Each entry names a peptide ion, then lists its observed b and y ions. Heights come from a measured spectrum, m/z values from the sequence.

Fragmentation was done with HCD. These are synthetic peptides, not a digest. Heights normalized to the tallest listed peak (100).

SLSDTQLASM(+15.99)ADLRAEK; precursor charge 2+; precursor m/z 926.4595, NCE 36
147.11 4 <y1>
201.12 50 <b2>
288.16 12 <b3>
347.19 11 <y3>
403.18 12 <b4>
503.29 10 <y4>
504.23 18 <b5>
554.28 3 <y10^2+>
616.38 100 <y5>
632.29 12 <b6>
725.37 8 <y13^2+>
731.40 18 <y6>
745.37 7 <b7>
802.44 22 <y7>
816.41 2 <b8>
826.40 8 <y15^2+>
949.48 11 <y8>
1036.51 40 <y9>
1107.55 57 <y10>
1220.63 34 <y11>
1348.69 12 <y12>

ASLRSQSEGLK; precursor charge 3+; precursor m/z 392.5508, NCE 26
147.11 9 <y1>
159.08 7 <b2>
260.20 2 <y2>
317.22 7 <y3>
446.26 2 <y4>
452.75 9 <y8^2+>
509.29 61 <y9^2+>
533.29 7 <y5>
552.80 100 <y10^2+>
643.35 1 <b6>
748.38 3 <y7>
916.45 1 <b9>

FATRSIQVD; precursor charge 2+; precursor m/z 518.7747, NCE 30
134.04 13 <y1>
219.11 13 <b2>
233.11 34 <y2>
338.69 4 <b6^2+>
361.17 3 <y3>
402.72 26 <b7^2+>
452.26 3 <b8^2+>
476.26 5 <b4>
563.29 5 <b5>
676.38 31 <b6>
717.39 3 <y6>
804.44 100 <b7>
818.44 17 <y7>
889.47 7 <y8>
903.50 5 <b8>

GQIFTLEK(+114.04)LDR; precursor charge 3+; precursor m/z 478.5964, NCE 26
175.12 10 <y1>
186.09 100 <b2>
290.15 17 <y2>
299.17 16 <b3>
323.19 12 <y4^2+>
387.71 10 <y5^2+>
403.23 29 <y3>
444.25 28 <y6^2+>
446.24 2 <b4>
494.77 45 <y7^2+>
547.29 2 <b5>
568.31 96 <y8^2+>
624.85 68 <y9^2+>
645.37 26 <y4>
660.37 4 <b6>
774.41 32 <y5>
789.41 1 <b7>
887.49 24 <y6>
988.54 37 <y7>
1135.61 7 <y8>

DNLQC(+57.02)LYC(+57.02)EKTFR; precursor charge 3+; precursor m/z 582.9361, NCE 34
175.12 33 <y1>
230.08 100 <b2>
276.17 2 <y4^2+>
322.19 10 <y2>
343.16 19 <b3>
420.71 21 <y6^2+>
423.24 20 <y3>
471.22 1 <b4>
502.24 33 <y7^2+>
551.33 16 <y4>
558.78 18 <y8^2+>
638.79 39 <y9^2+>
680.37 14 <y5>
759.37 6 <y11^2+>
840.40 23 <y6>
1003.47 24 <y7>
1116.55 7 <y8>
1276.58 1 <y9>

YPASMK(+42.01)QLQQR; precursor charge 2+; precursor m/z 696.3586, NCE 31
175.12 10 <y1>
261.12 35 <b2>
303.18 12 <y2>
332.16 14 <b3>
419.19 7 <b4>
421.75 2 <y6^2+>
431.24 21 <y3>
487.27 2 <y7^2+>
530.78 4 <y8^2+>
544.32 20 <y4>
550.23 2 <b5>
566.30 5 <y9^2+>
614.83 100 <y10^2+>
672.38 34 <y5>
720.34 4 <b6>
842.48 47 <y6>
848.40 5 <b7>
961.48 1 <b8>
973.52 34 <y7>
1060.56 87 <y8>
1131.59 82 <y9>
1228.65 14 <y10>

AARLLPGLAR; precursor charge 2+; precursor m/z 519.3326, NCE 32
143.08 12 <b2>
175.12 60 <y1>
246.16 3 <y2>
257.16 4 <y5^2+>
299.18 25 <b3>
311.71 1 <b6^2+>
340.22 5 <b7^2+>
359.24 1 <y3>
370.24 2 <y7^2+>
396.76 8 <b8^2+>
412.27 6 <b4>
416.26 4 <y4>
432.28 3 <b9^2+>
448.30 9 <y8^2+>
483.81 5 <y9^2+>
513.31 100 <y5>
525.35 29 <b5>
622.40 1 <b6>
626.40 30 <y6>
679.42 26 <b7>
739.48 46 <y7>
792.51 32 <b8>
863.55 33 <b9>

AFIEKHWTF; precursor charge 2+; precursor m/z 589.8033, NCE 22
166.09 21 <y1>
219.11 48 <b2>
267.13 37 <y2>
332.20 12 <b3>
453.21 10 <y3>
456.74 19 <b7^2+>
461.24 9 <b4>
480.75 65 <y7^2+>
507.26 100 <b8^2+>
554.28 26 <y8^2+>
718.37 19 <y5>
726.39 11 <b6>
847.41 46 <y6>
912.47 33 <b7>
960.49 48 <y7>
1013.52 8 <b8>

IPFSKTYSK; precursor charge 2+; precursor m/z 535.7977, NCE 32
147.11 4 <y1>
211.14 5 <b2>
234.14 3 <y2>
397.21 2 <y3>
430.73 6 <y7^2+>
479.26 100 <y8^2+>
498.26 4 <y4>
626.35 3 <y5>
713.38 21 <y6>
860.45 24 <y7>
957.50 16 <y8>

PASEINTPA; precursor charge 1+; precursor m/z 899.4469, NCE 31
169.10 12 <b2>
187.11 20 <y2>
256.13 13 <b3>
288.16 5 <y3>
385.17 100 <b4>
498.26 43 <b5>
612.30 28 <b6>
713.35 32 <b7>

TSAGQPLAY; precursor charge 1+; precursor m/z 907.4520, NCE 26
253.12 3 <y2>
260.12 2 <b3>
317.15 2 <b4>
366.20 1 <y3>
445.20 17 <b5>
463.26 100 <y4>
542.26 4 <b6>
591.31 2 <y5>
655.34 13 <b7>
719.37 2 <y7>
726.38 23 <b8>

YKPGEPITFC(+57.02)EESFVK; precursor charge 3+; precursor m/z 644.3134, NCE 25
147.11 22 <y1>
246.18 10 <y2>
292.17 58 <b2>
336.67 52 <b6^2+>
389.22 5 <b3>
393.21 16 <b7^2+>
393.25 6 <y3>
443.74 17 <b8^2+>
449.70 33 <y7^2+>
480.28 16 <y4>
517.27 5 <b9^2+>
523.24 43 <y8^2+>
573.76 21 <y9^2+>
575.28 19 <b5>
597.29 4 <b10^2+>
609.32 24 <y5>
661.81 4 <b11^2+>
672.34 15 <b6>
678.83 25 <y11^2+>
726.33 1 <b12^2+>
738.37 65 <y6>
743.35 2 <y12^2+>
769.85 1 <b13^2+>
785.42 39 <b7>
820.39 73 <y14^2+>
843.38 2 <b14^2+>
884.43 3 <y15^2+>
886.47 30 <b8>
892.91 2 <b15^2+>
898.40 100 <y7>
1033.54 11 <b9>
1045.47 54 <y8>
1146.51 58 <y9>
1193.57 2 <b10>
1259.60 3 <y10>
1356.65 6 <y11>

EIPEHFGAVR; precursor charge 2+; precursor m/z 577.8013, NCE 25
175.12 2 <y1>
243.13 5 <b2>
343.69 5 <y6^2+>
402.25 3 <y4>
456.74 100 <y8^2+>
513.28 3 <y9^2+>
549.31 4 <y5>
686.37 5 <y6>
815.42 2 <y7>
912.47 21 <y8>

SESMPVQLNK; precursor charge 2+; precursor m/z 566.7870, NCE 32
147.11 4 <y1>
217.08 47 <b2>
261.16 8 <y2>
304.11 44 <b3>
349.71 20 <y6^2+>
374.24 9 <y3>
415.23 1 <y7^2+>
502.30 11 <y4>
601.37 4 <y5>
698.42 100 <y6>
829.46 12 <y7>
916.49 41 <y8>